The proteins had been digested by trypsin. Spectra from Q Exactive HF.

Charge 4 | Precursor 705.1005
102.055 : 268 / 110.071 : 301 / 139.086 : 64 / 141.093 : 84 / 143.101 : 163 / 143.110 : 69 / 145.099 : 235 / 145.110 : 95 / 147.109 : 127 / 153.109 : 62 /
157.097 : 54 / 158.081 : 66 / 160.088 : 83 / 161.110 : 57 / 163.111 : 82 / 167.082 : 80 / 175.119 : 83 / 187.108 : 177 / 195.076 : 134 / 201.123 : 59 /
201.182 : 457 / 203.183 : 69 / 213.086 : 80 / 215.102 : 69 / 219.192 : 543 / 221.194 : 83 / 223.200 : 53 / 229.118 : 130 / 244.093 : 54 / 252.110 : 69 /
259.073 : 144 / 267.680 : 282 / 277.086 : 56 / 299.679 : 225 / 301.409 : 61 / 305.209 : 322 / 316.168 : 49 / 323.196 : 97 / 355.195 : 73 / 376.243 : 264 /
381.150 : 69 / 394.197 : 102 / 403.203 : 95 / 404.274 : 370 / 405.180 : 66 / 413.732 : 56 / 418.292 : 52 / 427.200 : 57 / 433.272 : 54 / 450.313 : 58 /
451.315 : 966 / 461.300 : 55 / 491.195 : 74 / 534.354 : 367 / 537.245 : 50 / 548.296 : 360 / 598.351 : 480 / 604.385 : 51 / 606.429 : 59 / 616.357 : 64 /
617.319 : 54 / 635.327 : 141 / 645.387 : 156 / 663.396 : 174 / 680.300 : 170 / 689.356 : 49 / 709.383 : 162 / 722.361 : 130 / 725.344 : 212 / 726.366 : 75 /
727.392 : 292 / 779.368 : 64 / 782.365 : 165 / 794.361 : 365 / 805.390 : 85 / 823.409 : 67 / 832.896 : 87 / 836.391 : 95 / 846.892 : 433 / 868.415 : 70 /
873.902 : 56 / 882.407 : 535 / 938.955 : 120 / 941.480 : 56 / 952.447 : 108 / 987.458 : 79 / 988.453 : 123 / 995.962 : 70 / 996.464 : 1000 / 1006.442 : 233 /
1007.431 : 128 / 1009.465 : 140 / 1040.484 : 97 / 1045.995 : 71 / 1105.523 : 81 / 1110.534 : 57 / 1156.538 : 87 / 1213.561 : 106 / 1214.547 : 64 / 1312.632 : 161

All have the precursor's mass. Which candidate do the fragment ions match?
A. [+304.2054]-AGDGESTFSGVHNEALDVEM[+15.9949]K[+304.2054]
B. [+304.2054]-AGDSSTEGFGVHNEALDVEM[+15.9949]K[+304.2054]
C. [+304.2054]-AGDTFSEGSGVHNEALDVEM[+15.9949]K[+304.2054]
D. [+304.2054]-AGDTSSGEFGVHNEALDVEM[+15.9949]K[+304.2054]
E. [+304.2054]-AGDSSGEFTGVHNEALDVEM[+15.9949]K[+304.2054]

The answer is [+304.2054]-AGDSSTEGFGVHNEALDVEM[+15.9949]K[+304.2054], option B. Matches (b and y ions) = 20 for A, 24 for B, 20 for C, 22 for D and 22 for E.

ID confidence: 99%
What each peak is: 102.055: immonium E, 110.071: immonium H, 157.097: GV internal, 187.108: DV-CO internal, 201.123: LD-CO internal, 215.102: DV internal, 229.118: LD internal, 244.093: NE internal, 252.110: HN internal, 259.073: EM[+15.9949]-H2O internal, 267.680: y2-CH4SO^2+, 277.086: EM[+15.9949] internal, 299.679: y2^2+, 305.209: tag ion, 355.195: y3-H2O^2+, 376.243: b1, 381.150: HNE internal, 413.732: y4^2+, 433.272: b2, 451.315: y1, 534.354: y2-CH4SO, 548.296: b3, 598.351: y2, 617.319: b4-H2O, 635.327: b4, 663.396: y3-CH4SO, 709.383: y3-H2O, 722.361: b5, 725.344: b12^2+, 727.392: y3, 782.365: b13^2+, 805.390: b6-H2O, 823.409: b6, 846.892: b14^2+, 873.902: b15-NH3^2+, 882.407: b15^2+, 938.955: b16^2+, 941.480: y5, 952.447: b7, 987.458: b17-H2O^2+, 996.464: b17^2+, 1009.465: b8, 1045.995: b18^2+, 1156.538: b9, 1213.561: b10, 1312.632: b11